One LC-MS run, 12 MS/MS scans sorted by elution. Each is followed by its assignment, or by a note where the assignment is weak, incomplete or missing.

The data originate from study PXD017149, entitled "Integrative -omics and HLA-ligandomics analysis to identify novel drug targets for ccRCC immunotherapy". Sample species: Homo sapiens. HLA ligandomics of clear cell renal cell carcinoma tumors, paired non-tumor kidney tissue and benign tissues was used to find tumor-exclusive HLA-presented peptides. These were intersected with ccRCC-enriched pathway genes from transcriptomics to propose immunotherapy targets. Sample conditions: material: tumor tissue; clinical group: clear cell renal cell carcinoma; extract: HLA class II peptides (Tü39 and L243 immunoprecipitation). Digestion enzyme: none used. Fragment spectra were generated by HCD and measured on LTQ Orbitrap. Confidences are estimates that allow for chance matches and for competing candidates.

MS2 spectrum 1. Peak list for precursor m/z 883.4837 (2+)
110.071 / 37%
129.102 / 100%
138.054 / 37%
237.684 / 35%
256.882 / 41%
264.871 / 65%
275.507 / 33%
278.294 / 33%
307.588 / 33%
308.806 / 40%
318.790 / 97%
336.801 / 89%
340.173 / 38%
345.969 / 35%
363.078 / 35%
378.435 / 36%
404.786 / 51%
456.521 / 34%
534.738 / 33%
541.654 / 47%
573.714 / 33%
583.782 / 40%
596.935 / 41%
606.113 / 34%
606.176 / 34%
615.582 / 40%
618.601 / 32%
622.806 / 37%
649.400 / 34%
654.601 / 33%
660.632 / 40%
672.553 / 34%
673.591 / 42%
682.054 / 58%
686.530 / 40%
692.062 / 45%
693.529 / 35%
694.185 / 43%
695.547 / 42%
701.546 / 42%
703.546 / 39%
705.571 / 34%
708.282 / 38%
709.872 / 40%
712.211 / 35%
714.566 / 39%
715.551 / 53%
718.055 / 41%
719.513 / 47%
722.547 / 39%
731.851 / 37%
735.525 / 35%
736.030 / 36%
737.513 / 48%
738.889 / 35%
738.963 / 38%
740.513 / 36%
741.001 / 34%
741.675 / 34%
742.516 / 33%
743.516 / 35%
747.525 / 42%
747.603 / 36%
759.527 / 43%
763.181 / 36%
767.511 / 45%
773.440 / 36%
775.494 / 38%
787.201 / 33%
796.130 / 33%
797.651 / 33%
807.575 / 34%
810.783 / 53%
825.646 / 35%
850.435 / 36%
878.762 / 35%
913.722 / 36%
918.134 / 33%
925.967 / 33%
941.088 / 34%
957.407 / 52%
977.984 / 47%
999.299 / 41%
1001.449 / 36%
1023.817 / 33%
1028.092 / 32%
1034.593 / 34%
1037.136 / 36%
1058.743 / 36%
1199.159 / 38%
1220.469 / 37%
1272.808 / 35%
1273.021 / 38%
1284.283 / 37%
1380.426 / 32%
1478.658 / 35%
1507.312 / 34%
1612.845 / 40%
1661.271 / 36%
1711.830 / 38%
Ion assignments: nothing assigned
Match: unassigned

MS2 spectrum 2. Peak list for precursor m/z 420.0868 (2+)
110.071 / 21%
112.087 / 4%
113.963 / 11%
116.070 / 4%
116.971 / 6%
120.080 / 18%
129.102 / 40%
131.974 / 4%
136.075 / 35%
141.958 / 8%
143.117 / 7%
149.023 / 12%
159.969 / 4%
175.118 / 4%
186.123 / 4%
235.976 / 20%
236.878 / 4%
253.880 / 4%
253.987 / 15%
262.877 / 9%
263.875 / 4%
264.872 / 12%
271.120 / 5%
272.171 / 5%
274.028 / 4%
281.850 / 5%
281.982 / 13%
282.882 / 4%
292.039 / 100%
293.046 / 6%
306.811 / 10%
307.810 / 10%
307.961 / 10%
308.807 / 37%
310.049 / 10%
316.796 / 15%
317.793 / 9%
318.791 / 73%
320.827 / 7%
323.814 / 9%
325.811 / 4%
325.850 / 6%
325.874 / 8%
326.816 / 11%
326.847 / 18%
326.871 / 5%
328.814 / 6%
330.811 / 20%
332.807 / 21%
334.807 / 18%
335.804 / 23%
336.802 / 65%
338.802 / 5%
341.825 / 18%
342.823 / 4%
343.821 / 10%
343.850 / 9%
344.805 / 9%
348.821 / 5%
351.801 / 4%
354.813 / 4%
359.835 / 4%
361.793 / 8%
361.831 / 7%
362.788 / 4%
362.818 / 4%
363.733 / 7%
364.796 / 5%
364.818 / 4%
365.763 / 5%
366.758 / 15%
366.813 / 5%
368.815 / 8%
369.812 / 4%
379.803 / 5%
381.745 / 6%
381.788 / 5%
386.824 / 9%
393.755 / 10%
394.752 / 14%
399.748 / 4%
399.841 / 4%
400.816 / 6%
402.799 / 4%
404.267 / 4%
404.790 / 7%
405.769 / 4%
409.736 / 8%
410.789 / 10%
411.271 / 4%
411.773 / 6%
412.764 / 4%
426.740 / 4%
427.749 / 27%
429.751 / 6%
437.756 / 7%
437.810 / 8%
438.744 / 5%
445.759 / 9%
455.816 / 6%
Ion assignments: nothing assigned
Match: none found

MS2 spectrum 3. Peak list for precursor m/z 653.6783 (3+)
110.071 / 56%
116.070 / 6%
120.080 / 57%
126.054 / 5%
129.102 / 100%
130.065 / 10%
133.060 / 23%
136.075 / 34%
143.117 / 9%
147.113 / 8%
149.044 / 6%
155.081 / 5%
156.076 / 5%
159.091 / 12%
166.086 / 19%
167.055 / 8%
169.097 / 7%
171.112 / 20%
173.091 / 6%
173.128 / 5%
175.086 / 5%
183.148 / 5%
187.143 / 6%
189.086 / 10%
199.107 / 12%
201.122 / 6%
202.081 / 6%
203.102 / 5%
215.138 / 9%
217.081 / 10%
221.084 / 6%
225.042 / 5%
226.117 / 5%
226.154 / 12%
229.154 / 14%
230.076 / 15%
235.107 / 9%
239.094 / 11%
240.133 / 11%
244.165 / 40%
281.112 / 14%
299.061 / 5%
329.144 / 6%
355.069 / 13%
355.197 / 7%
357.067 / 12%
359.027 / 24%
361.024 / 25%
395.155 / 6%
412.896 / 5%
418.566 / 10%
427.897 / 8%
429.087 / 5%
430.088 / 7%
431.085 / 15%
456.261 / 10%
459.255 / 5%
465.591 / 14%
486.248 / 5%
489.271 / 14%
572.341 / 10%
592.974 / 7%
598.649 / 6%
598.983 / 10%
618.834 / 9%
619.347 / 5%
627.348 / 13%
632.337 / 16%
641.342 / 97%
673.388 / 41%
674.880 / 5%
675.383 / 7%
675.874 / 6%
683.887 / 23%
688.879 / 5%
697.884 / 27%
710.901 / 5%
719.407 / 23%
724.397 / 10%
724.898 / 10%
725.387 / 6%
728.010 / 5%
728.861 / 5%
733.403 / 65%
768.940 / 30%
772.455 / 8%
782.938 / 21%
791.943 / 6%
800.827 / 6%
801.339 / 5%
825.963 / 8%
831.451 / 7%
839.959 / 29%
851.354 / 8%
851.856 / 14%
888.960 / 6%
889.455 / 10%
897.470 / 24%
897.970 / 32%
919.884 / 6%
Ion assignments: immonium H (110.071); immonium F (120.080); y1 (166.086); b2-H2O (240.133); y2 (281.112); VND internal (329.144); y3 (395.155); b11-H2O^2 (632.337); b11^2 (641.342); b12-H2O^2 (688.879); b12^2 (697.884); b13-H2O^2 (724.397); b13-H2O^2 M+1 (724.898); b13^2 (733.403); b14^2 (782.938); b15-NH3^2 (831.451); b15^2 (839.959); b16-NH3^2 (888.960); b16-NH3^2 M+1 (889.455); b16^2 (897.470); b16^2 M+1 (897.970)
Match: EKGLFRRGEAHLAVNDF
Confidence in the match: 0.90
Lower-ranked matches: none
Modified residues: none
Elemental formula: C87H135N27O25
Backbone bonds with an ion: 6 of 16
Species: Homo sapiens

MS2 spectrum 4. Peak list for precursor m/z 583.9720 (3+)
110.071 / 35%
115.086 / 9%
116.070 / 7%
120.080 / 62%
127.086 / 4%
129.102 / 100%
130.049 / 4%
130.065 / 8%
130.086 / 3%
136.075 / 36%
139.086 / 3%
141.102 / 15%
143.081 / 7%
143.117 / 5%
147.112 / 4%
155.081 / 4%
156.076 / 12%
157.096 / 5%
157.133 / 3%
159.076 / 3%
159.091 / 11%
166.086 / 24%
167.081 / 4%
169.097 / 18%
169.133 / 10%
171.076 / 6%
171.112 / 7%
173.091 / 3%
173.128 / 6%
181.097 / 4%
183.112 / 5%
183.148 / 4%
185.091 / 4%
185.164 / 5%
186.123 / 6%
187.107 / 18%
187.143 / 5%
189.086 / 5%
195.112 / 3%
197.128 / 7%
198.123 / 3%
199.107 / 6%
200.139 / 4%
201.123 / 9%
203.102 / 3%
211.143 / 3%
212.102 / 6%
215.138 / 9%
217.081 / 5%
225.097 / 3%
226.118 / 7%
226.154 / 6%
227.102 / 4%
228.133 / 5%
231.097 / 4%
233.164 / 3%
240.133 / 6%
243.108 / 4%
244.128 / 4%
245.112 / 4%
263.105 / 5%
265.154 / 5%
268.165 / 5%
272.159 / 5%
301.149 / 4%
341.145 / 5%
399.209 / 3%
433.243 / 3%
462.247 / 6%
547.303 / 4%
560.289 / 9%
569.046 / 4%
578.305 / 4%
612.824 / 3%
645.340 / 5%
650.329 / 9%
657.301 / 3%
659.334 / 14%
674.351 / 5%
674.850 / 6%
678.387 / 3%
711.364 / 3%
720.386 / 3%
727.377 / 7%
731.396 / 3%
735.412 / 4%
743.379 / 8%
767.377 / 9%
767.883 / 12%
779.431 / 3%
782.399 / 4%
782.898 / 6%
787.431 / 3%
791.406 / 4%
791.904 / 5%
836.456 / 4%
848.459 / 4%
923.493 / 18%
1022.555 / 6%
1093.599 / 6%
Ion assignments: immonium F (120.080); a2 (141.102); b2 (169.097); y8^2 (462.247); y10^2 (547.303); y16^3 (560.289); y11^2 (612.824); b7 (657.301); y14^2 (727.377); y6 (735.412); y15-H2O^2 (782.399); y15-NH3^2 (782.898); y15^2 (791.406); y15^2 M+1 (791.904); y7 (836.456); y8 (923.493); y9 (1022.555); y10 (1093.599)
Match: APQGTAMAVSTFRKLDG
Confidence in the match: 0.98
Lower-ranked matches: none
Modified residues: none
Elemental formula: C75H124N22O24S
Backbone bonds with an ion: 9 of 16
Species: Homo sapiens

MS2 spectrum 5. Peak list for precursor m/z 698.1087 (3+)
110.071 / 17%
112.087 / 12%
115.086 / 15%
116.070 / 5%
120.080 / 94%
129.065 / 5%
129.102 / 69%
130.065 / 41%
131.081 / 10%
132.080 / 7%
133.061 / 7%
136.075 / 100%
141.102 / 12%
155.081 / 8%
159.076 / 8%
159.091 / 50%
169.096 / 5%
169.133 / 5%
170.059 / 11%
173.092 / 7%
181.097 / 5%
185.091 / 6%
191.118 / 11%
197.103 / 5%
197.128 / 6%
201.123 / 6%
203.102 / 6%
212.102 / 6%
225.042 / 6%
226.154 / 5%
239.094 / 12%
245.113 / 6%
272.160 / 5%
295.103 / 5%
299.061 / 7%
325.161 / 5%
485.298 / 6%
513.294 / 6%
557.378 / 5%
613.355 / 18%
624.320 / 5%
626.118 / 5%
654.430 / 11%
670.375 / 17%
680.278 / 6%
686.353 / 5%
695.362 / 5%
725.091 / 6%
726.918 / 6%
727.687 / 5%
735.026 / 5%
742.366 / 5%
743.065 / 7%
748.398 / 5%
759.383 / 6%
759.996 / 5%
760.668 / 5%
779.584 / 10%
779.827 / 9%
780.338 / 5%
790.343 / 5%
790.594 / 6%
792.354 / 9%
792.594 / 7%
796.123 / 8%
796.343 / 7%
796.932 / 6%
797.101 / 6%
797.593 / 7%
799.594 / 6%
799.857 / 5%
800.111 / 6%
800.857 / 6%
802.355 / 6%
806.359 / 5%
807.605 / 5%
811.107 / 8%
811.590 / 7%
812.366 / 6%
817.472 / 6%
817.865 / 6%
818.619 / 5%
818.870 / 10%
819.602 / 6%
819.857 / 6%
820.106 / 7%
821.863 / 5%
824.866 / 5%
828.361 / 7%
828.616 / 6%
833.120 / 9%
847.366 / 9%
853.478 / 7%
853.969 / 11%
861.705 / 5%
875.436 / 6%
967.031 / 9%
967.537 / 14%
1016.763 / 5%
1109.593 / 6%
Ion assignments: nothing assigned
Match: no peptide assigned

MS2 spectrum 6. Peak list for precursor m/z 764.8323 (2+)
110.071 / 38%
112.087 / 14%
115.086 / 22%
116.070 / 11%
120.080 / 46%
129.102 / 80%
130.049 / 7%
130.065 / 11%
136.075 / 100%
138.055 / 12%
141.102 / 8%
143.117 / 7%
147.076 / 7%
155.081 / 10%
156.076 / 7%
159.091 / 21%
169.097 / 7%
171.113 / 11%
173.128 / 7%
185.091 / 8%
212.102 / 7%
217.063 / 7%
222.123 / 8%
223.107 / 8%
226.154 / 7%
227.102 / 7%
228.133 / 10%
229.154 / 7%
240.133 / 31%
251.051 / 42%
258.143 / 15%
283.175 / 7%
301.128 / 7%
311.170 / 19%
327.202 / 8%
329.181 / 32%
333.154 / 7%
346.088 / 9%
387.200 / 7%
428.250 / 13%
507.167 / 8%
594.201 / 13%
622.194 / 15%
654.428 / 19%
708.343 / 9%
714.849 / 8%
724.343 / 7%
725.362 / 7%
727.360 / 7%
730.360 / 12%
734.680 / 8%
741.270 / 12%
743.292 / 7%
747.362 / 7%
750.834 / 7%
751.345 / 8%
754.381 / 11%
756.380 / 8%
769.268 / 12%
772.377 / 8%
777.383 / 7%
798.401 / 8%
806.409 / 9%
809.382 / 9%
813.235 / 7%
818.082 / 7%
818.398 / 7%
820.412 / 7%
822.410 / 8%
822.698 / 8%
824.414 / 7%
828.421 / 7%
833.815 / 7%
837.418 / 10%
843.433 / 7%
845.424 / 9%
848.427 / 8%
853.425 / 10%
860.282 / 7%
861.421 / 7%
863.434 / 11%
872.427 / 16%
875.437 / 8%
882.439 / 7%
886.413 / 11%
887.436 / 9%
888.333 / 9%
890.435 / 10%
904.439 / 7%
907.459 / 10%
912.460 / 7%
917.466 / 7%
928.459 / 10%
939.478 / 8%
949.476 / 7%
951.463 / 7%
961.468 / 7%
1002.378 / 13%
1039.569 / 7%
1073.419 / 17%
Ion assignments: nothing assigned
Match: no confident match

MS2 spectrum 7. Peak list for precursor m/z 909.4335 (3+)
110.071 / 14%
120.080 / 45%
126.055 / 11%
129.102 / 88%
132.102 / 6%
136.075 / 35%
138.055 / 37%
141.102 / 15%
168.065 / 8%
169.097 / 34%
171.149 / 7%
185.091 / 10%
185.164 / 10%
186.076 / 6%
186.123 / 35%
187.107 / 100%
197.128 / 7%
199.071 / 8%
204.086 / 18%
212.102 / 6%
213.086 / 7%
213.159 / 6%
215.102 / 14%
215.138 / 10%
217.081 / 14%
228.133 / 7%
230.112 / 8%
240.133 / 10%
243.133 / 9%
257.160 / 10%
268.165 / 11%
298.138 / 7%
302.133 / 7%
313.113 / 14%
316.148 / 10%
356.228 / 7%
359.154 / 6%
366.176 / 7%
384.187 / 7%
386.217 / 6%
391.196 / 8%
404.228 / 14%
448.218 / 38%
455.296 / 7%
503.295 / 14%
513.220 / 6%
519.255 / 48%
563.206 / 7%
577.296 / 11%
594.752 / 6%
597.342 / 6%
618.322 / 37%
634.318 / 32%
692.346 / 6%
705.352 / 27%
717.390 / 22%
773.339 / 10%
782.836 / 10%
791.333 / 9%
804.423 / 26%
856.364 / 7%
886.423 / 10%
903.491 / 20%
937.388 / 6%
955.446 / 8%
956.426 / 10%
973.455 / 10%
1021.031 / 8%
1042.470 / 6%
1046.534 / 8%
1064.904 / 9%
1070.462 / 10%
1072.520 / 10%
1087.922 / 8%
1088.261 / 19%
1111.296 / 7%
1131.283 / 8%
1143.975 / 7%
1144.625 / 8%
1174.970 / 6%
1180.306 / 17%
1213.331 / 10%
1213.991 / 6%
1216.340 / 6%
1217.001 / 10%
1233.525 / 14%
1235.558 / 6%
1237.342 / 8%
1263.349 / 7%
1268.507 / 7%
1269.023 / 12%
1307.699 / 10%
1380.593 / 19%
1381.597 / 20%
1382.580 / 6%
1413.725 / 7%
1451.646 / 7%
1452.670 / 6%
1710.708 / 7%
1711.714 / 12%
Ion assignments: nothing assigned
Match: not identified

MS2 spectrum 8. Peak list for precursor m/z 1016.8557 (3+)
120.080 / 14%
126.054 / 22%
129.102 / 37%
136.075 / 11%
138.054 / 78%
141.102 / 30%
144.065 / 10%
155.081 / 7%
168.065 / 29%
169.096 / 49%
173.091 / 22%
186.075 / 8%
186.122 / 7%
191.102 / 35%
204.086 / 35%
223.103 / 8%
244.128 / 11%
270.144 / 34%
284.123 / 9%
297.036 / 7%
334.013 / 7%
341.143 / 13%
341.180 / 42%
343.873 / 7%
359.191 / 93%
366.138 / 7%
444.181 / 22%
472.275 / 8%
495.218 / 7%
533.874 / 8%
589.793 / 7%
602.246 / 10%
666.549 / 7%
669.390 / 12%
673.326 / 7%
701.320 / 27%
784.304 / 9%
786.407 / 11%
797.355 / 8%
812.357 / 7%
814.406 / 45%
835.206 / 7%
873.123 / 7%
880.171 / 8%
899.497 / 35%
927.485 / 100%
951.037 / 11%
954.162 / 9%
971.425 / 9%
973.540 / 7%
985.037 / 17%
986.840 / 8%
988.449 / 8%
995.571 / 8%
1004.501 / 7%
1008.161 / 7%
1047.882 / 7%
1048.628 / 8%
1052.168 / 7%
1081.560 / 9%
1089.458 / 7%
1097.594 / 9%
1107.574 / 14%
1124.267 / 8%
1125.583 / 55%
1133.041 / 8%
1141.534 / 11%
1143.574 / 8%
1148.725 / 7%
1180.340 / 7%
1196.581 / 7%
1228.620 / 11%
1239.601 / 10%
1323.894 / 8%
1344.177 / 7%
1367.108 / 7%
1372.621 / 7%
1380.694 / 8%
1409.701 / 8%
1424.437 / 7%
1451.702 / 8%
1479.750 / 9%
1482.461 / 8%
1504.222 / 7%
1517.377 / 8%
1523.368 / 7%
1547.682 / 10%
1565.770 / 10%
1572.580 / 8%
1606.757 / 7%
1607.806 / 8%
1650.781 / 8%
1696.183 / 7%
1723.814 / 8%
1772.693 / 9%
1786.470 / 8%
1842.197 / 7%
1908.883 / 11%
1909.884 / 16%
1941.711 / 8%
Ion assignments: nothing assigned
Match: unidentified

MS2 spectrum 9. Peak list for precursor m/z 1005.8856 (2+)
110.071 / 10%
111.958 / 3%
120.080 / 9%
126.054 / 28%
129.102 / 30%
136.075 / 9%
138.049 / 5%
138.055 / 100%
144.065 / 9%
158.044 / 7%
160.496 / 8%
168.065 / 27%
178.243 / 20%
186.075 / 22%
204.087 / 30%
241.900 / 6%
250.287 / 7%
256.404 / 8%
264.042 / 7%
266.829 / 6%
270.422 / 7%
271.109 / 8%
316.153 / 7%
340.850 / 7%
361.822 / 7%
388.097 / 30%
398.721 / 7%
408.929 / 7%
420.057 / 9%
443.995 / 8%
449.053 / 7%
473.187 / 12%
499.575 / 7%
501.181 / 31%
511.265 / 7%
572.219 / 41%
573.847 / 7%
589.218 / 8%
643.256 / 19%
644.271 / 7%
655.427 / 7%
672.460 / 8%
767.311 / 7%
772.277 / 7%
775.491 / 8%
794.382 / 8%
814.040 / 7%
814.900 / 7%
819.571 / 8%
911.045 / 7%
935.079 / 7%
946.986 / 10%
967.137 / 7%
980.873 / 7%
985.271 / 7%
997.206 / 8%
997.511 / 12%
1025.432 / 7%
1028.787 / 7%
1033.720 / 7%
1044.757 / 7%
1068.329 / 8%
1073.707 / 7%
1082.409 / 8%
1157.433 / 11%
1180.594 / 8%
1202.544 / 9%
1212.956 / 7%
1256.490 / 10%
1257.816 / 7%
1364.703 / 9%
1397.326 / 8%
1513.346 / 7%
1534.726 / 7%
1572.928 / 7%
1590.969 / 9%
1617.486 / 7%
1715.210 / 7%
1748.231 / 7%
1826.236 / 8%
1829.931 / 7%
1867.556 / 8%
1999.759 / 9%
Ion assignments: nothing assigned
Match: none found

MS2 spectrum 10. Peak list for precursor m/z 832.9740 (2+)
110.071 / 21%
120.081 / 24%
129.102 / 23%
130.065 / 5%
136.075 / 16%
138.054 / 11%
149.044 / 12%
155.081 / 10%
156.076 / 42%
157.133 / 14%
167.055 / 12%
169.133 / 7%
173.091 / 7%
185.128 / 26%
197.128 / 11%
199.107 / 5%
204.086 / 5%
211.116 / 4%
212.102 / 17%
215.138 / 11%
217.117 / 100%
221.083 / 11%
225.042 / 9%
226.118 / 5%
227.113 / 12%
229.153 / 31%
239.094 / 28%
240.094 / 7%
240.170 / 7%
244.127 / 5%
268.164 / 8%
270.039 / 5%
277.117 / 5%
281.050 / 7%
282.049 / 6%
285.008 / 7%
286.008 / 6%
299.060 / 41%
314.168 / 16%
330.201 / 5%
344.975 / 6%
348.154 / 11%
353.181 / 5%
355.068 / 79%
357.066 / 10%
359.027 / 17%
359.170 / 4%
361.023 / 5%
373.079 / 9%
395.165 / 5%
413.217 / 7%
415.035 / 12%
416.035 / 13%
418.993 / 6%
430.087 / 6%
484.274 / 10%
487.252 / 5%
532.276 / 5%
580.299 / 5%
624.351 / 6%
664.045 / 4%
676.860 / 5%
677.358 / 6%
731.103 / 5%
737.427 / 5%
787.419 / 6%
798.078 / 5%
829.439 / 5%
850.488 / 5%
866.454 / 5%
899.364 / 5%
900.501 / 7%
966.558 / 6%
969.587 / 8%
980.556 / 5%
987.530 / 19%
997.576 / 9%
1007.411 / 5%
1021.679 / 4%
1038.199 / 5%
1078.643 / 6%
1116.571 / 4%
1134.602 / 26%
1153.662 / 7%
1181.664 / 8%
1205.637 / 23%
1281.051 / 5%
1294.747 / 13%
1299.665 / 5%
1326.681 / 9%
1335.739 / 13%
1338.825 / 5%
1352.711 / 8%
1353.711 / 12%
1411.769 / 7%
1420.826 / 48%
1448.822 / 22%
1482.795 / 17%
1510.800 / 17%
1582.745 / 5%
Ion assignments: immonium F (120.081); y2-H2O (199.107); a2 (215.138); y2 (217.117); y3 (330.201); b3-H2O (353.181); y5 (484.274); b6 (737.427); a8 (969.587); b8-NH3 (980.556); b8 (997.576); a10 (1153.662); b10 (1181.664); y12 (1294.747); b12 (1335.739); a13 (1420.826); b13 (1448.822)
Match: EIQPLRLFPSPGLPT
Confidence in the match: 0.85
Lower-ranked matches: another sequence or form, probability 0.15
Modified residues: none
Elemental formula: C78H125N19O21
Backbone bonds with an ion: 6 of 14
Species: Homo sapiens

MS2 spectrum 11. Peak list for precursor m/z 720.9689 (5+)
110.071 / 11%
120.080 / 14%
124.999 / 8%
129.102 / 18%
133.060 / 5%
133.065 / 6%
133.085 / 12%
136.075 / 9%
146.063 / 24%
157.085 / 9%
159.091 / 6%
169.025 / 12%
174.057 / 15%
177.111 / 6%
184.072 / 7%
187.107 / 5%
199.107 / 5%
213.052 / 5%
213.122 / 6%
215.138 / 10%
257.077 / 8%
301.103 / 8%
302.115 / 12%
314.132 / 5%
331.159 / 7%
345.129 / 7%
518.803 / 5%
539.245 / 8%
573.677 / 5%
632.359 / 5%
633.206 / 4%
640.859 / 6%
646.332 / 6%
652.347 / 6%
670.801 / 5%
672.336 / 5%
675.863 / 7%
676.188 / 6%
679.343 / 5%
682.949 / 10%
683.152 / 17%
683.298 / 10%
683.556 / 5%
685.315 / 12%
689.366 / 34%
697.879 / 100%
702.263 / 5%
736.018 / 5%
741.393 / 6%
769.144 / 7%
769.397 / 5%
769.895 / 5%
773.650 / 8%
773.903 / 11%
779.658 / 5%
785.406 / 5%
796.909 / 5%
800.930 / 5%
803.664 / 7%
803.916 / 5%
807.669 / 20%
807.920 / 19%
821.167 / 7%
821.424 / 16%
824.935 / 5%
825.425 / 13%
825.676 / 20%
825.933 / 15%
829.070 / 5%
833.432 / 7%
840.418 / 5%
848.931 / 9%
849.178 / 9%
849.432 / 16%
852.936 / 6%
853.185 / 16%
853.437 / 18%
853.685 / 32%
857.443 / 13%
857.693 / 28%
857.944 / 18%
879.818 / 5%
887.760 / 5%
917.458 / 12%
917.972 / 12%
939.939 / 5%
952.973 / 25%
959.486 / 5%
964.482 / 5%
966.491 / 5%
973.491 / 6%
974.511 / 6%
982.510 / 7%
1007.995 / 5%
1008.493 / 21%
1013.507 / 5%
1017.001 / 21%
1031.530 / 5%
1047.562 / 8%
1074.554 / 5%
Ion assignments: nothing assigned
Match: not identified

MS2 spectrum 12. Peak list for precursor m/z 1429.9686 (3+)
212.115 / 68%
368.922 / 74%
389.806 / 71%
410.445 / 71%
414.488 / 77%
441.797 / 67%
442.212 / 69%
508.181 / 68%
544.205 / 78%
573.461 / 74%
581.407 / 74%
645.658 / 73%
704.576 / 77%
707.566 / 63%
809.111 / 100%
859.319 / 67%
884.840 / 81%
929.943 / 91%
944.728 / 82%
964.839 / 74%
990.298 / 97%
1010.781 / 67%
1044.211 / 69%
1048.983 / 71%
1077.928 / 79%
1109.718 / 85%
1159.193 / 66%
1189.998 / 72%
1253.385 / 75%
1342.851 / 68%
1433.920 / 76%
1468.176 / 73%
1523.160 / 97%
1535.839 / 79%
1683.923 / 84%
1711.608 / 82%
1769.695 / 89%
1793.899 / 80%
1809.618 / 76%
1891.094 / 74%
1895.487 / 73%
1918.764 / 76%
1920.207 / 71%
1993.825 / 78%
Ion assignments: nothing assigned
Match: no peptide assigned